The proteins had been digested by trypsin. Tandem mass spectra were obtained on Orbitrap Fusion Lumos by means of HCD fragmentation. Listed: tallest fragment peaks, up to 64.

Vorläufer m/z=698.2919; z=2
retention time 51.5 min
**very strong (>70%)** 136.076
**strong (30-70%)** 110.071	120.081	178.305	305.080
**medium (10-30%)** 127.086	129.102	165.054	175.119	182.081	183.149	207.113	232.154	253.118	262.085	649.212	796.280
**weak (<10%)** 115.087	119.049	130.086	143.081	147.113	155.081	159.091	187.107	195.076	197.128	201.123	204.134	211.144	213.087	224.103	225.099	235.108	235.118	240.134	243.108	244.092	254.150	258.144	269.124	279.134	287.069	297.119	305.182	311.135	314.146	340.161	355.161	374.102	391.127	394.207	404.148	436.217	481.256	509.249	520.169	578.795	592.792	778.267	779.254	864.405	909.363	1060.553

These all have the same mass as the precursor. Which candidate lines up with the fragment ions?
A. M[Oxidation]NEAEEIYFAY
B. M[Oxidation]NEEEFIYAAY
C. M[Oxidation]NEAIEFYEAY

B fits best.

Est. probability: 99%
Fragment ions:
imm(F) 120.081
imm(Y) 136.076
y1 182.081
y2-H2O 235.108
y2 253.118
b2 262.085
b3-NH3 374.102
b3 391.127
b4 520.169
b5 649.212
b6-H2O 778.267
b6-NH3 779.254
b6 796.280
b7 909.363